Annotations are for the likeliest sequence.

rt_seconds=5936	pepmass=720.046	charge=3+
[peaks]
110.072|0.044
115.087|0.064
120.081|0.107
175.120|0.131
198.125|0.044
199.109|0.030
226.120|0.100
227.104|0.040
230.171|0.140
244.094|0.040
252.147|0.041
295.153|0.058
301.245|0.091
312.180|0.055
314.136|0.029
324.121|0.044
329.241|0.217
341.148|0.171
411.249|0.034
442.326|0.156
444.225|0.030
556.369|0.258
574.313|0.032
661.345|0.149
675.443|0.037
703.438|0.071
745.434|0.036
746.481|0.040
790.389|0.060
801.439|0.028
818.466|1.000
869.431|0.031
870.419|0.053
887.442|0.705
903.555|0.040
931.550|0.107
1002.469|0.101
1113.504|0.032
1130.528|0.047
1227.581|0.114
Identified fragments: y1 +R (175.120), y2 +H (312.180), y3 +V (411.249), y4 +Y (574.313), y5 +S (661.345), y6 +E (790.389), y7 +P (887.442), y7^2+ (444.225), y8 +D (1002.469), y9 +Q (1130.528), y10 +P (1227.581), b1 +[TMT6plex]-V (329.241), b2 +I (442.326), b3 +N (556.369), b4 +F (703.438), b5 +D (818.466), b6 +I (931.550), y2-NH3 (295.153), y7-H2O (869.431), y7-NH3 (870.419), y9-NH3 (1113.504), b5-NH3 (801.439), a1 (301.245), a4 (675.443), a6 (903.555), PQ-CO internal (198.125), PE-CO internal (199.109), PQ internal (226.120), PE internal (227.104), QD internal (244.094), PES internal (314.136), PQD internal (341.148), Imm-H (110.072), Imm-F (120.081), intact tag (230.171)
Likeliest peptide: [TMT6plex]-VINFDIPQDPESYVHR - 0.99
Modified residues: a TMT 6/10/11-plex tag on the N-terminus
Elemental formula: C95[13C]4H149N24[15N]O29
Theoretical neutral mass: 2157.1058 Da
Matched intensity: 95%
Protein's organism: Desulfitobacterium hafniense
Neutral mass: 2157.116 Da
Specificity: one end was not made by the enzyme

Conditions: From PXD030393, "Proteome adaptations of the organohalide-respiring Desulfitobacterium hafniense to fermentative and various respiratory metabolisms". The sample originates from Desulfitobacterium hafniense DCB-2. The sample: strain: DCB-2; material: cells; extract: OFF-Gel peptide fraction; fraction: 02. Proteolysis was carried out with trypsin. The measurements used Orbitrap Fusion Lumos as the mass spectrometer and HCD for fragmentation.